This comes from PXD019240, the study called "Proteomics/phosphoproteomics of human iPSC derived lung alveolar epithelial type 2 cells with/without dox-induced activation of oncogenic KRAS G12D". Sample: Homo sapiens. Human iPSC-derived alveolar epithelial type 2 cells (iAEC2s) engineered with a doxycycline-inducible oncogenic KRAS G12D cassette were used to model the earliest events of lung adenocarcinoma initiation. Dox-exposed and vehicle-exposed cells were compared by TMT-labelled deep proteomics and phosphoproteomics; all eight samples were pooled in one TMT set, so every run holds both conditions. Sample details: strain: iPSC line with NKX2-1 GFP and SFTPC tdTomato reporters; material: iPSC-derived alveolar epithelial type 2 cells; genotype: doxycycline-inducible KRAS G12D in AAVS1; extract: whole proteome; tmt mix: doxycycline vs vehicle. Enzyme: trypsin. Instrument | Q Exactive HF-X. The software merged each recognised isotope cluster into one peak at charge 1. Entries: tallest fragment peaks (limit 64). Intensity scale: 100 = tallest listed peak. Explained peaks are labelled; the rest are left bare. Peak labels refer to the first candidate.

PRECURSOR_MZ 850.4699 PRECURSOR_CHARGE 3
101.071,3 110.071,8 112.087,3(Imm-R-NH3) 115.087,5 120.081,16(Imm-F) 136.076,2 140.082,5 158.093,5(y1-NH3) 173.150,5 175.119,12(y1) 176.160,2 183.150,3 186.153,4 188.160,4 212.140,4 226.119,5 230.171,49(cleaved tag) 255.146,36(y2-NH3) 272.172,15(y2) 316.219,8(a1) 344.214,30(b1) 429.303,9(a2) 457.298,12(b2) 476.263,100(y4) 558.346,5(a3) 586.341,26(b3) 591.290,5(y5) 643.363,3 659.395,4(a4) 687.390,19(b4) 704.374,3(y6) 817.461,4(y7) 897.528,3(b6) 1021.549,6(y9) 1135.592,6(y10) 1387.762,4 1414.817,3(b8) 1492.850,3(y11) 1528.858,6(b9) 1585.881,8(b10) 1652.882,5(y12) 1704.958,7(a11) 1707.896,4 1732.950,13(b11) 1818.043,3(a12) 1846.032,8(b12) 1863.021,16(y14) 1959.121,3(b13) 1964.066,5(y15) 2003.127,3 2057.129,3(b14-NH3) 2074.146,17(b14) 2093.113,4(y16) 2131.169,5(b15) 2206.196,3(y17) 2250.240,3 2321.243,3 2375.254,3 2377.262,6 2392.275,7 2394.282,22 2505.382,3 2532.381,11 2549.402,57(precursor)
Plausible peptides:
- [TMT6plex]-NLETPLC[Carbamidomethyl]K[TMT6plex]NGFLLDGFPR | secure, 99%
Mods: a TMT 6/10/11-plex tag on the N-terminus, carbamidomethylation on C7 and a TMT 6/10/11-plex tag on K8 | Formula: C110[13C]8H187N27[15N]2O31S | Share of listed intensity explained: 81% | Neutral mass: 2548.388 Da